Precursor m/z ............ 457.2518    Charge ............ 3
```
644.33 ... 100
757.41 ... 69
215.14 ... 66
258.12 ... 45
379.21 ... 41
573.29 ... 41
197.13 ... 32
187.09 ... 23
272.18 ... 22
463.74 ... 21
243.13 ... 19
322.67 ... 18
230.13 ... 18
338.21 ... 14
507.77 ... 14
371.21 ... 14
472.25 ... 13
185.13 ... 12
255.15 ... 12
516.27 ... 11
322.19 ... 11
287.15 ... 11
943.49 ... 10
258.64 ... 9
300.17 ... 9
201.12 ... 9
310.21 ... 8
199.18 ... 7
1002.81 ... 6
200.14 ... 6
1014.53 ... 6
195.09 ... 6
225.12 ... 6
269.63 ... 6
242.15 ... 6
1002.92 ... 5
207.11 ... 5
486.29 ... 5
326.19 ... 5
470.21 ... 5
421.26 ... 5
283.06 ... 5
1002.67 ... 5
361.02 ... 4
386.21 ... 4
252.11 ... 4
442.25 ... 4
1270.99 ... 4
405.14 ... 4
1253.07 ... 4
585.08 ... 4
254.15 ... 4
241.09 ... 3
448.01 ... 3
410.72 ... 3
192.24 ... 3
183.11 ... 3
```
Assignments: 322.19: y2 +FR; 379.21: y3 +G; 516.27: y4 +H; 258.64: y4 2+; 573.29: y5 +G; 287.15: y5 2+; 644.33: y6 +A; 322.67: y6 2+; 757.41: y7 +L; 943.49: y8 +W; 472.25: y8 2+; 1014.53: y9 +A; 507.77: y9 2+; 243.13: b2 +EL; 463.74: y8-NH3 2+; 225.12: b2-H2O; 338.21: b3-H2O; 215.14: a2; 185.13: internal-IA; 195.09: internal-GH; 230.13: internal-AW-CO; 242.15: internal-LAG; 252.11: internal-GHG; 258.12: internal-AW; 272.18: internal-WL-CO; 300.17: internal-WL; 371.21: internal-IAW
Assignment: ELIAWLAGHGFR
Confidence: almost certain
Modified residues: none | Chemical formula: C65H96N18O15 | Theoretical neutral mass: 1368.7303 Da | Precursor error: +2.4 ppm | Bonds covered: 9 of 11 | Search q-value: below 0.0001 | Source protein: AslB/AtsB family protein (CT0792, Q8KE97) | Species: Chlorobaculum tepidum | Neutral mass: 1368.734 Da

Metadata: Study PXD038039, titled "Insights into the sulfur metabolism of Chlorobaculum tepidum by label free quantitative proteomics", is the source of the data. The sample under study is from Chlorobaculum tepidum TLS. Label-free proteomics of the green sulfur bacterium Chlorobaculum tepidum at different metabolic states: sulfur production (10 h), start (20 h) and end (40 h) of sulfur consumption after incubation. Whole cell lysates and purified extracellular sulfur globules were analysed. Conditions of this sample: material: whole cell lysate; time: 20 hours post incubation. Protease for the digest: trypsin. Frag. method: HCD.